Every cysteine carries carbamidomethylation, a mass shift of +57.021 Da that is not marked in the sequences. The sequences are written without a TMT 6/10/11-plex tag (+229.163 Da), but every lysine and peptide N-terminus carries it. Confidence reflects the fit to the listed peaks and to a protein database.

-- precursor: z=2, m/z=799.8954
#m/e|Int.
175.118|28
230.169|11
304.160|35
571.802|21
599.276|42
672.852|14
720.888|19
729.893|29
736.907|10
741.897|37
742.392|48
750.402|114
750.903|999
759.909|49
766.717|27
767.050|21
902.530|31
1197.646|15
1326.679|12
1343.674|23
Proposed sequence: EGKEPS[+79.9663]EER
Match probability: 0.99
PTMs: phosphorylation on S6 | Elemental formula: C58[13C]8H110N15[15N]2O26P | Calculated mass: 1597.7755 Da | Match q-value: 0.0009 | Precursor neutral mass: 1597.776 Da
Peak assignments:
750.903  p-H3PO4²⁺
599.276  y5-H3PO4
304.160  y2
902.530  b4
175.118  y1
571.802  y8-H3PO4²⁺
1197.646  b7-H3PO4
1326.679  b8-H3PO4
230.169  whole tag

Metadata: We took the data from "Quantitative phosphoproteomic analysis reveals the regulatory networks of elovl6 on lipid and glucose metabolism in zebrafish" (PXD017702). The sample was sourced from Danio rerio. Sample conditions: material: liver; extract: IMAC phosphopeptide enrichment; tmt mix: wild type and elovl6 knockout livers. Peptides were produced with trypsin as the protease. Instrument: Q Exactive Plus; fragmentation: HCD.